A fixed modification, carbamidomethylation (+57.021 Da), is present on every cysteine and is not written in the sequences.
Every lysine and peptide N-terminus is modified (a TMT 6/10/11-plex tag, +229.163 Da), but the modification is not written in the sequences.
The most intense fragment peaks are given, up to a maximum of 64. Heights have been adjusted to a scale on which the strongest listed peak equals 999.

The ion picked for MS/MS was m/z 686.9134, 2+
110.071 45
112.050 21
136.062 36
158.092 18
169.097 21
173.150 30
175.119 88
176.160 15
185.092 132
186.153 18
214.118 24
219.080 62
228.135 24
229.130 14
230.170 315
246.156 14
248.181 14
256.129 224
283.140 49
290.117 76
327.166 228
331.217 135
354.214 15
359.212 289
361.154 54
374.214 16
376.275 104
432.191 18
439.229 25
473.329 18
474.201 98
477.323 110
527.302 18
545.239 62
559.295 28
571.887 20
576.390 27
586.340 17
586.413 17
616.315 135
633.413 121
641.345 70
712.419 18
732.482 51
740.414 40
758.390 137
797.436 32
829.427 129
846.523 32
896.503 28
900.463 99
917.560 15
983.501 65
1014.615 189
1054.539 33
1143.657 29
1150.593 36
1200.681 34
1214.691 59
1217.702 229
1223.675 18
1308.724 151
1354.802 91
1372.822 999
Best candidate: EPANVGVTK (high, 99%)
Mods: only the fixed ones
Bond coverage: 8 of 8
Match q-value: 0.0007
Taxon: Homo sapiens
Precursor neutral mass: 1371.812 Da
Order not fixed by the main ion series: none
Explained peaks: 230.170 is whole tag; 283.140 is internal PAN; 331.217 is a1; 359.212 is b1; 376.275 is y1; 439.229 is internal PANVG; 477.323 is y2; 527.302 is b3; 576.390 is y3; 633.413 is y4; 641.345 is b4; 712.419 is a5; 732.482 is y5; 740.414 is b5; 797.436 is b6; 846.523 is y6; 896.503 is b7; 917.560 is y7; 1014.615 is y8; 1372.822 is parent

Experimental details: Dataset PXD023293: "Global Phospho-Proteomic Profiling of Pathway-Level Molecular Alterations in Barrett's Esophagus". The analysed material came from Homo sapiens. Sample details: material: esophageal biopsy; multiplexed: Barrett's esophagus, paired adjacent normal and non-Barrett's control biopsies. Proteins were subjected to digestion with trypsin. Note that the instrument was Q Exactive HF-X. These are deconvoluted peaks, so an ion of higher charge, the precursor included, can appear at its 1+ m/z.